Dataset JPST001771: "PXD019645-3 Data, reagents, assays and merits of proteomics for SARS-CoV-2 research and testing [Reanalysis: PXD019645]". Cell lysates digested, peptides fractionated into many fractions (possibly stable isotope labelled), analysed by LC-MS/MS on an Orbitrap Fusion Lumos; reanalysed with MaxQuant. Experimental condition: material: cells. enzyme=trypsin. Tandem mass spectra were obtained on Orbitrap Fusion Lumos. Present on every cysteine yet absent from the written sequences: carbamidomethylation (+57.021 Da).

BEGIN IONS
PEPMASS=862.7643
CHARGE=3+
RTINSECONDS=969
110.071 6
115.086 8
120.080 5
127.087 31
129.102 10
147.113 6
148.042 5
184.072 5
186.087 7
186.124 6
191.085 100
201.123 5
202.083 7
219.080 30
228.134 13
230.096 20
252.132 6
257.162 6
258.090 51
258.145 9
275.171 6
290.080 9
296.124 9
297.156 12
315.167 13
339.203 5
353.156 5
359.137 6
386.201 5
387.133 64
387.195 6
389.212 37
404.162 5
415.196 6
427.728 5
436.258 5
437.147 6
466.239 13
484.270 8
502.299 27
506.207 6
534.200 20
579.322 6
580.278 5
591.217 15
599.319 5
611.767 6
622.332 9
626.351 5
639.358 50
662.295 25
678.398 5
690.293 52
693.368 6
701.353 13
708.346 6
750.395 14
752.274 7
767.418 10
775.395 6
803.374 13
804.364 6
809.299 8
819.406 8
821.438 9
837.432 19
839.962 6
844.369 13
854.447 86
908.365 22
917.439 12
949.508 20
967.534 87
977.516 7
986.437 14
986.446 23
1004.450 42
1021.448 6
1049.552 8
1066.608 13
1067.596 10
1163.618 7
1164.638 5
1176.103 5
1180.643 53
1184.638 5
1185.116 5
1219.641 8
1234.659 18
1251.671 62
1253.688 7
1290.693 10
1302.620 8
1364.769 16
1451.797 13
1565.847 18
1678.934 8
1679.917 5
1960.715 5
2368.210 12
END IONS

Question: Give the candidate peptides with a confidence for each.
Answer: M[+15.9949]APCEFGVLNSLANVLSQHLNQK
Certainty: high, 99%

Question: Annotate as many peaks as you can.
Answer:
ion	m/z
H immonium	110.071
F immonium	120.080
y1-H2O	129.102
y1	147.113
internal NS-H2O	184.072
internal AN	186.087
a2	191.085
internal SL	201.123
internal NS	202.083
b2	219.080
internal LN	228.134
internal PC-CO	230.096
b3-CH4SO	252.132
y2-H2O	257.162
internal PC	258.090
y2-NH3	258.145
y2	275.171
internal CE	290.080
internal LNS-H2O	297.156
internal LNS	315.167
internal SQH	353.156
internal NSLA	386.201
internal PCE	387.133
y3	389.212
y7²⁺	427.728
internal CEF	437.147
internal LSQH	466.239
y8²⁺	484.270
y4	502.299
internal PCEF	534.200
y5-NH3	622.332
y11²⁺	626.351
y5	639.358
internal PCEFGV	690.293
y6-NH3	750.395
b6	752.274
y6	767.418
b7	809.299
y15²⁺	839.962
b8-CH4SO	844.369
y7	854.447
b8	908.365
y8	967.534
b9	1021.448
y9	1066.608
y10-NH3	1163.618
y21-NH3²⁺	1176.103
y10	1180.643
y11-NH3	1234.659
y11	1251.671
y12	1364.769
y13	1451.797
y14	1565.847
y15	1678.934
y21	2368.210